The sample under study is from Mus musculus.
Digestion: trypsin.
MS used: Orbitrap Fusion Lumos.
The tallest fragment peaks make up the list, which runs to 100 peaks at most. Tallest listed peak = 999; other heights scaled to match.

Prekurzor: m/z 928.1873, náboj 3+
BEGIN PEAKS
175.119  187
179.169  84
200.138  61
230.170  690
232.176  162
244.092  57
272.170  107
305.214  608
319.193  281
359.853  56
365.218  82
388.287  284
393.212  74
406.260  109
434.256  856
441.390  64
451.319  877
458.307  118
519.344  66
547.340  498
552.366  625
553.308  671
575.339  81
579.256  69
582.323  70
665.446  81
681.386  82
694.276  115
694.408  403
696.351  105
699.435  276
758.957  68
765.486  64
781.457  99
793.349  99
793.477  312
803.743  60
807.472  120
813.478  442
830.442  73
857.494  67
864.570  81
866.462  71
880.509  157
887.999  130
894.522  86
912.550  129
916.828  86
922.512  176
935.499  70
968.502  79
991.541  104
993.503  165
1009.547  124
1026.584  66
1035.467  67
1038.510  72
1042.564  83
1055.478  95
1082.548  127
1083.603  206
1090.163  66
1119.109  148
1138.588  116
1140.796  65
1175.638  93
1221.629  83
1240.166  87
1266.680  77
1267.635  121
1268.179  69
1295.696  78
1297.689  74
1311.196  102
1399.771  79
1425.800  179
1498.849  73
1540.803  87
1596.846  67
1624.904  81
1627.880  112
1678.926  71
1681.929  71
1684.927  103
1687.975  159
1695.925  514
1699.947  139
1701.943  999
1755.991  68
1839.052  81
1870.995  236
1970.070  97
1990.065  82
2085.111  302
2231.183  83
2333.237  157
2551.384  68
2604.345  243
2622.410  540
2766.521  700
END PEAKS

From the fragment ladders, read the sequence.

The precursor m/z of 928.1873 at charge 3+ translates to a neutral mass of 2781.540 Da.

y ladder, starting at 19.018 for water plus a proton, read from the C-terminus:
y1 451.319: +432.301 = K(+304.21)
y2 552.366: +101.047 = T
y3 699.435: +147.069 = F
y4 813.478: +114.043 = N
y5 912.550: +99.072 = V
y6 1026.584: +114.034 = N
y7 1083.603: +57.019 = G
y? 1990.065: +906.462 = an unread stretch
Remainder from the last y ion to MH+: 792.48 = an unread stretch

b ladder, read from the N-terminal end, beginning with a proton (1.007):
b1 434.256: +433.249 = E with the terminal +304.21
b2 547.340: +113.084 = L/I
b3 694.408: +147.068 = F
b4 793.477: +99.069 = V
b5 880.509: +87.032 = S
b6 1009.547: +129.038 = E
b7 1138.588: +129.041 = E
b8 1267.635: +129.047 = E
b9 1699.947: +432.312 = K(+304.21)
b11 1870.995: +171.048 = possibly G + N
b12 1970.070: +99.075 = V
b14 2231.183: +261.113 = possibly F + N
Remainder from the last b ion to MH+ minus water: 533.35 = possibly K(+304.21) + T

The peptide comes out as [+304.2071]-EIFVSEEEK[+304.2071]GNVNFTK[+304.2071], calculated mass 2781.537 Da. Caveat: nothing in these steps tells L from I.

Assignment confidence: secure
Ions assigned:
451.319	y_1
434.256	b_1
552.366	y_2
305.214	whole tag
547.340	b_2
813.478	y_4
694.408	b_3
793.477	b_4
699.435	y_3
1870.995	b_11
1083.603	y_7
922.512	prec-NH3 3+
880.509	b_5
1699.947	b_9
912.550	y_5
1009.547	b_6
1267.635	b_8
1138.588	b_7
406.260	a_1
991.541	b_6-H2O
1970.070	b_12
2231.183	b_14
1042.564	b_13 2+
1990.065	y_12
1681.929	b_9-H2O
1755.991	y_10-H2O
1026.584	y_6
519.344	a_2
765.486	a_4